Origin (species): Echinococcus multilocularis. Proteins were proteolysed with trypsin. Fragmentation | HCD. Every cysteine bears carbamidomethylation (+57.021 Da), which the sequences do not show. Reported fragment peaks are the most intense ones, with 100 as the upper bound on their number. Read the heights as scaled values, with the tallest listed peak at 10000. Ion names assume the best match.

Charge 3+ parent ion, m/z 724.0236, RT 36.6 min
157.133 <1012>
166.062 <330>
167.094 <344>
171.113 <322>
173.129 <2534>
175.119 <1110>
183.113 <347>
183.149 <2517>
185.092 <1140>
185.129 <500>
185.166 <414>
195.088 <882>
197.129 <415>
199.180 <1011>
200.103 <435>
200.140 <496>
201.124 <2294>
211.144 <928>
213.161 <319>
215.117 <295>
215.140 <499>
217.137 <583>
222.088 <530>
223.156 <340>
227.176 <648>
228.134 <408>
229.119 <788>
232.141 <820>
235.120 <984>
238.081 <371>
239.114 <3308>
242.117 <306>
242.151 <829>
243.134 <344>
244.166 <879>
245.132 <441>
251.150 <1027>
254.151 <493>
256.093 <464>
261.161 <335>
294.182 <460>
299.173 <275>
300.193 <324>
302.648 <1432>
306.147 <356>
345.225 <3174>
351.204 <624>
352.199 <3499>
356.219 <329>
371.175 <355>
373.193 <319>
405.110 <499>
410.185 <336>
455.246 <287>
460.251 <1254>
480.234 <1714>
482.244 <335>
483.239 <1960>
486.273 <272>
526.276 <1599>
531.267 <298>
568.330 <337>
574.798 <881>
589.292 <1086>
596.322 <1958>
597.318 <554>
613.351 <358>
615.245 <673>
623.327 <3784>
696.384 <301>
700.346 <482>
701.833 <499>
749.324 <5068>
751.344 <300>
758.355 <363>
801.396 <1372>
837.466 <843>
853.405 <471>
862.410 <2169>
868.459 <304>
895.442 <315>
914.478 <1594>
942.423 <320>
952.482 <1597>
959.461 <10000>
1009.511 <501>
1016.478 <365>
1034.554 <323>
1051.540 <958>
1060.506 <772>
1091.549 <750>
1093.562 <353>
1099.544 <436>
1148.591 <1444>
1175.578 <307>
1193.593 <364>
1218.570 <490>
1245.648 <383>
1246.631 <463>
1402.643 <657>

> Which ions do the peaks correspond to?
y1 175.119; y2 232.141; y3 345.225; y4 460.251; y5 589.292; y6 749.324; y7 862.410; y8 959.461; y8^2 480.234; y9 1060.506; y11 1218.570; b2 239.114; b3 352.199; b4 483.239; b5 596.322; b7 837.466; b8 952.482; b9 1009.511; y2-17 215.117; b11-18 1193.593; a4 455.246; a5 568.330; int IG 171.113; int PI-28 183.149; int LD-28 201.124; int PI 211.144; int LM-28 217.137; int HL-28 223.156; int LD 229.119; int LQ 242.151; int LM 245.132; int HL 251.150; int PIC 371.175; int MLQ 373.193; int CED 405.110; int LMLQ 486.273; int PICED 615.245

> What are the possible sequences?
THLMLQLDGTTPICEDIGR
Confidence: 0.99

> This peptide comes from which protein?
Mitochondrial-processing peptidase subunit beta (EmuJ_000113700, A0A087VZ00), residues 388 to 406.

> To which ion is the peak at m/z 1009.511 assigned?
m/z 1009.511: b9, the first 9 residues (THLMLQLDG), charge 1+.